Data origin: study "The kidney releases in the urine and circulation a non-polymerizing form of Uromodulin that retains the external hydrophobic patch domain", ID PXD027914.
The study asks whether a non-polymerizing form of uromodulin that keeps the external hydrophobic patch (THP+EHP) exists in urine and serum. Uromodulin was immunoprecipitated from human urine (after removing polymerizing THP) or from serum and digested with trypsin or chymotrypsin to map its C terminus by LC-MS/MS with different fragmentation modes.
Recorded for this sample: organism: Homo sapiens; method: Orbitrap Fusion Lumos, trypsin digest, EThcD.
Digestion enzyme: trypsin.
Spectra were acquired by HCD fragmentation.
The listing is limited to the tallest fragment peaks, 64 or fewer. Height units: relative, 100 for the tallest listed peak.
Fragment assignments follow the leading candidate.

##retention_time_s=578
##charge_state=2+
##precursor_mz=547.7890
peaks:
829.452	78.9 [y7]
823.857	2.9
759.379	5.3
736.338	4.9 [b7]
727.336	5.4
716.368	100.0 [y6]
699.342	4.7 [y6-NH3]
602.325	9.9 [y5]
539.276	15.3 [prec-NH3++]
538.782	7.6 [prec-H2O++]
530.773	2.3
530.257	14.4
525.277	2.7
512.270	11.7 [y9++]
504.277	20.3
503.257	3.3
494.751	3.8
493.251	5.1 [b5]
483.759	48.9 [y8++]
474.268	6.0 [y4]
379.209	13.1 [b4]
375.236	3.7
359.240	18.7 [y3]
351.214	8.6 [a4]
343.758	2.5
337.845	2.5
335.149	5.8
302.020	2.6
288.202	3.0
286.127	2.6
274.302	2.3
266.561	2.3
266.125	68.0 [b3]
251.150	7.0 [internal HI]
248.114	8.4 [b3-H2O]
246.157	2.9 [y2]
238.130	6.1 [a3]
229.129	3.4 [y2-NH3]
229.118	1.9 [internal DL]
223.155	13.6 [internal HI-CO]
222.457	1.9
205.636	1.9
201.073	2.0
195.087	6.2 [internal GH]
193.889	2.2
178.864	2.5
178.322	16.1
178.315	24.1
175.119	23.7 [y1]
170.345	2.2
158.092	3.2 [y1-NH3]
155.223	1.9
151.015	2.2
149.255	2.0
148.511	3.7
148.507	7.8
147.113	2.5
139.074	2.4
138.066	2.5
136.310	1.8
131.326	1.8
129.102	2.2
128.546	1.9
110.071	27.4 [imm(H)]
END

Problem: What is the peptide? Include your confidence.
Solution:
#1 AGHINQDLAR, high